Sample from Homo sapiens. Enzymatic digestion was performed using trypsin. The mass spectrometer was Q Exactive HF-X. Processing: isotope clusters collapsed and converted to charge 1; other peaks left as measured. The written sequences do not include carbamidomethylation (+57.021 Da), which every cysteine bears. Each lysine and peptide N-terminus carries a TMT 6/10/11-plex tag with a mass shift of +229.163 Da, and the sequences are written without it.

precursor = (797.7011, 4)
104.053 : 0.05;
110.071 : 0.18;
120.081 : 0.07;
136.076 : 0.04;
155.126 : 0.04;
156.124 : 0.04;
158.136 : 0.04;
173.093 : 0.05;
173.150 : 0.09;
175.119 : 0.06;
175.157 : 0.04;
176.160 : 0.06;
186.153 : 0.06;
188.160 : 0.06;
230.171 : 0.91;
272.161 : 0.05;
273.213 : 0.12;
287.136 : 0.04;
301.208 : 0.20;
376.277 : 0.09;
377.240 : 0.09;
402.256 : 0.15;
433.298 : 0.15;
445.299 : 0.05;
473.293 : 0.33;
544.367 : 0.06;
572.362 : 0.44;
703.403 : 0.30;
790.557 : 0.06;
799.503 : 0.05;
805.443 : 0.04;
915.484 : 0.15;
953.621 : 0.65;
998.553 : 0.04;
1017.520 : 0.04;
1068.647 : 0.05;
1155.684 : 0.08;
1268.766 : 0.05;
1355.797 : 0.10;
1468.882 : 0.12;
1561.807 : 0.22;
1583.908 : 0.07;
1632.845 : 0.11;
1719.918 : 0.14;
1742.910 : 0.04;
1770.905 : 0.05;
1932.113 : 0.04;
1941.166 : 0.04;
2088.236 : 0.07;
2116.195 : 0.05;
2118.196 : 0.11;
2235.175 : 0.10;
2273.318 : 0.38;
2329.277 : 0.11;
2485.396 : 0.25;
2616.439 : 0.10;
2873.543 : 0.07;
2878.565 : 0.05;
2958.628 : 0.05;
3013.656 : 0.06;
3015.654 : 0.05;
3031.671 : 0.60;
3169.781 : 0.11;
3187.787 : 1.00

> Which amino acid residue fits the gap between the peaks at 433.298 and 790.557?
The spacing comes out at 357.259. That corresponds to lysine (K) with a TMT 6/10/11-plex tag, residue mass 357.258.

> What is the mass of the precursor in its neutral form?
Neutral mass: 3186.775 Da; formula: (m/z − 1.00728) × 4.

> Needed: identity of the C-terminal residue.
Lysine, K.

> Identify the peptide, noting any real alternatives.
{"ATAVMPDGQFKDISLSDYKGK": "99%"}

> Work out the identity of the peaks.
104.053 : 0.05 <imm(M)>;
110.071 : 0.18 <?>;
120.081 : 0.07 <imm(F)>;
136.076 : 0.04 <imm(Y)>;
155.126 : 0.04 <?>;
156.124 : 0.04 <?>;
158.136 : 0.04 <?>;
173.093 : 0.05 <internal-TA>;
173.150 : 0.09 <?>;
175.119 : 0.06 <?>;
175.157 : 0.04 <?>;
176.160 : 0.06 <?>;
186.153 : 0.06 <?>;
188.160 : 0.06 <?>;
230.171 : 0.91 <whole tag>;
272.161 : 0.05 <internal-TAV>;
273.213 : 0.12 <a(1)>;
287.136 : 0.04 <?>;
301.208 : 0.20 <b(1)>;
376.277 : 0.09 <y(1)>;
377.240 : 0.09 <?>;
402.256 : 0.15 <b(2)>;
433.298 : 0.15 <y(2)>;
445.299 : 0.05 <a(3)>;
473.293 : 0.33 <b(3)>;
544.367 : 0.06 <a(4)>;
572.362 : 0.44 <b(4)>;
703.403 : 0.30 <b(5)>;
790.557 : 0.06 <y(3)>;
799.503 : 0.05 <?>;
805.443 : 0.04 <?>;
915.484 : 0.15 <b(7)>;
953.621 : 0.65 <y(4)>;
998.553 : 0.04 <?>;
1017.520 : 0.04 <?>;
1068.647 : 0.05 <y(5)>;
1155.684 : 0.08 <y(6)>;
1268.766 : 0.05 <y(7)>;
1355.797 : 0.10 <y(8)>;
1468.882 : 0.12 <y(9)>;
1561.807 : 0.22 <?>;
1583.908 : 0.07 <y(10)>;
1632.845 : 0.11 <?>;
1719.918 : 0.14 <b(12)>;
1742.910 : 0.04 <?>;
1770.905 : 0.05 <?>;
1932.113 : 0.04 <?>;
1941.166 : 0.04 <y(11)>;
2088.236 : 0.07 <y(12)>;
2116.195 : 0.05 <?>;
2118.196 : 0.11 <?>;
2235.175 : 0.10 <b(17)>;
2273.318 : 0.38 <y(14)>;
2329.277 : 0.11 <?>;
2485.396 : 0.25 <y(16)>;
2616.439 : 0.10 <y(17)>;
2873.543 : 0.07 <?>;
2878.565 : 0.05 <?>;
2958.628 : 0.05 <?>;
3013.656 : 0.06 <?>;
3015.654 : 0.05 <?>;
3031.671 : 0.60 <?>;
3169.781 : 0.11 <?>;
3187.787 : 1.00 <p>

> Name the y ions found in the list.
y1, y2, y3, y4, y5, y6, y7, y8, y9, y10, y11, y12, y14, y16 and y17.

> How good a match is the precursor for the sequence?
Compared with the calculated m/z (797.7015), the error amounts to -0.5 ppm.